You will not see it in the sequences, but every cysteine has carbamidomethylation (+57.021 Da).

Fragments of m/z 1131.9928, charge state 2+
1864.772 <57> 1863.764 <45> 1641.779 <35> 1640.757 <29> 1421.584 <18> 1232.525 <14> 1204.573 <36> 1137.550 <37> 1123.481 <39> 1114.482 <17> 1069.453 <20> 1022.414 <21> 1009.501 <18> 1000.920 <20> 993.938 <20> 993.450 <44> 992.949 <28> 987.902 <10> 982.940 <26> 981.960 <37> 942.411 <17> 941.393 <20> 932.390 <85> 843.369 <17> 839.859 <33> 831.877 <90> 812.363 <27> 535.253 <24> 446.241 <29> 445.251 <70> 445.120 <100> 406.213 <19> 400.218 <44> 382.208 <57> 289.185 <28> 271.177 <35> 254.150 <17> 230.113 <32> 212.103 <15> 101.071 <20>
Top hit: LGTQPDSGSSTYQENYEQMK - probable
Modified residues: none; Chemical formula: C94H143N25O38S; Monoisotopic mass: 2261.9747 Da; Error: -1.6 ppm; Matched intensity: 38%; Backbone bonds with an ion: 8 of 19; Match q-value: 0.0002; Protein: Methylcrotonoyl-CoA carboxylase beta chain, mitochondrial (Mccc2, Q5XIT9); Measured neutral mass: 2261.971 Da
Fragment assignments:
imm. Q: 101.071
b3-H2O: 254.150
b4-H2O: 382.208
b4: 400.218
y3: 406.213
y4: 535.253
y6: 812.363
b9: 843.369
y16^2: 932.390
y7: 941.393
y17-NH3^2: 987.902
y8: 1069.453
parent-NH3^2: 1123.481
y9: 1232.525
y16: 1863.764
y16 iso1: 1864.772

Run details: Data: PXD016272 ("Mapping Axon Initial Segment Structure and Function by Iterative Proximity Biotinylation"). This sample is of Rattus norvegicus origin. The study maps the proteome of the neuronal axon initial segment by proximity biotinylation in cultured rat hippocampal neurons. BirA* was fused to NF186, Ndel1 or Trim46 to target membrane, cytosolic and microtubule compartments, with a non-targeted mutant (NF186 lacking FIGQY) or a reversed fusion orientation as comparison. Biotinylated proteins were captured on streptavidin and quantified by spectral counts. Recorded for this sample: strain: Sprague-Dawley; material: primary hippocampal neurons; extract: streptavidin pull-down of biotinylated proteins. Digestion was done with trypsin. Fragmentation used: HCD.